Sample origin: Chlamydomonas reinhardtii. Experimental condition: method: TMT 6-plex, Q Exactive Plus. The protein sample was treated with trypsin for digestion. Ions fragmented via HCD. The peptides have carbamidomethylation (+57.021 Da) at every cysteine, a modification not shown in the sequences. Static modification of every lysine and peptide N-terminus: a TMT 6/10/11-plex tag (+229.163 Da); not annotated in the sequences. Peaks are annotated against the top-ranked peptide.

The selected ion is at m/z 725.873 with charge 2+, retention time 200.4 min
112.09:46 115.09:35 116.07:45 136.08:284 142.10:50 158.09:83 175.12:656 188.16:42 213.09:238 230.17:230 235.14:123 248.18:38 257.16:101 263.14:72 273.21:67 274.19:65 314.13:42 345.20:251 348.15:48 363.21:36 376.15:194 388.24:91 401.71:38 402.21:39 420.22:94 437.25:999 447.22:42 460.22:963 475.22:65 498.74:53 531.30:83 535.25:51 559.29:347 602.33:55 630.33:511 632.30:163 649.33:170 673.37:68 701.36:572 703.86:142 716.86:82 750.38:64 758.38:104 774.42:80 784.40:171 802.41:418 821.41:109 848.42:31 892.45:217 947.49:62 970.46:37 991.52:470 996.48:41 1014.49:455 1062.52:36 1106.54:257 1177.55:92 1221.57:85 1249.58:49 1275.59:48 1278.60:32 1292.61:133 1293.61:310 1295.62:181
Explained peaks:
| m/z | ion |
|---|---|
| 112.09 | imm R-NH3 |
| 136.08 | imm Y |
| 158.09 | y1-NH3 |
| 175.12 | y1 |
| 213.09 | internal-PD |
| 230.17 | whole tag |
| 235.14 | internal-YV-CO |
| 257.16 | y2-NH3 |
| 263.14 | internal-YV |
| 274.19 | y2 |
| 314.13 | internal-TPD |
| 345.20 | b1 |
| 376.15 | internal-PDY |
| 420.22 | y3-NH3 |
| 437.25 | y3 |
| 460.22 | b2 |
| 475.22 | internal-PDYV |
| 531.30 | a3 |
| 535.25 | y4-NH3 |
| 559.29 | b3 |
| 602.33 | a4 |
| 630.33 | b4 |
| 632.30 | y5-NH3 |
| 649.33 | y5 |
| 673.37 | a5 |
| 701.36 | b5 |
| 716.86 | parent-H2O^2 |
| 750.38 | y6 |
| 774.42 | a6 |
| 784.40 | b6-H2O |
| 802.41 | b6 |
| 821.41 | y7 |
| 892.45 | y8 |
| 991.52 | y9 |
| 996.48 | b8-H2O |
| 1014.49 | b8 |
| 1106.54 | y10 |
| 1177.55 | b9 |
Assignment: DDVAATPDYVR
Estimated probability: 0.99
Other contenders: n/a
Modifications: only the fixed ones
Intensity explained: 83%
Species: Chlamydomonas reinhardtii
Order taken from the database: P7-D8